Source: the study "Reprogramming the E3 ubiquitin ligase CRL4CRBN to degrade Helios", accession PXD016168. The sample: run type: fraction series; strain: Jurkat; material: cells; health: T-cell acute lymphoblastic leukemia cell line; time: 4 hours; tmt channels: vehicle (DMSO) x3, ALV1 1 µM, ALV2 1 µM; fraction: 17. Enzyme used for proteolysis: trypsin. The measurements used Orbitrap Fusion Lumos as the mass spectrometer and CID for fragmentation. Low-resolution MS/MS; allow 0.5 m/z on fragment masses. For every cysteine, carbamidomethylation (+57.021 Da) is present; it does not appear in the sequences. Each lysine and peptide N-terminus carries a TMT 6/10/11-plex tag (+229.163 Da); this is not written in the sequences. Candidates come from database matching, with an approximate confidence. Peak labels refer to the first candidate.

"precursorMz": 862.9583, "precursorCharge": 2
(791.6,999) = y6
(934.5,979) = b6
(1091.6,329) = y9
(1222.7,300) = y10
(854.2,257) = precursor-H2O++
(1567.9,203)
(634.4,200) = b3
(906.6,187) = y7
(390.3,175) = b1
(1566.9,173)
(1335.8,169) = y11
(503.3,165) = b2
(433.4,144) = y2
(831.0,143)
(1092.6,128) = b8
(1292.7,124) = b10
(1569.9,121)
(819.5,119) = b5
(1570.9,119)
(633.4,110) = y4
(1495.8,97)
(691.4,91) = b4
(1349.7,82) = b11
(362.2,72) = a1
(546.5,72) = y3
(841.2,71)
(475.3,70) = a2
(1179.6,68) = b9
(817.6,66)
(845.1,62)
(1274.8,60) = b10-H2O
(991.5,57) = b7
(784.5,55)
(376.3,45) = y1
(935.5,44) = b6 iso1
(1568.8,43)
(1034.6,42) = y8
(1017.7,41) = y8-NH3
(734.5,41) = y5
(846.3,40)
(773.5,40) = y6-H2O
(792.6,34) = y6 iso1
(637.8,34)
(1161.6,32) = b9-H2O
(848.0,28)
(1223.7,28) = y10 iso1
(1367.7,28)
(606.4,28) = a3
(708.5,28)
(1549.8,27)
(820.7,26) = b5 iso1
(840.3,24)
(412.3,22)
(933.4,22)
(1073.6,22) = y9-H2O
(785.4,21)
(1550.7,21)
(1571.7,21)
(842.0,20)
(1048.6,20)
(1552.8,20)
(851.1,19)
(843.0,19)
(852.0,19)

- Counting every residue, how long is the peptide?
  12 residues long.

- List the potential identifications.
  #1 CIMGQDGTSLGK (99%)

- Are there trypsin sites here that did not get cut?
  No.

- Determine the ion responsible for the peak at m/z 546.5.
  The peak at m/z 546.5 is the ion y3, which here means the last 3 residues (LGK), charge 1+.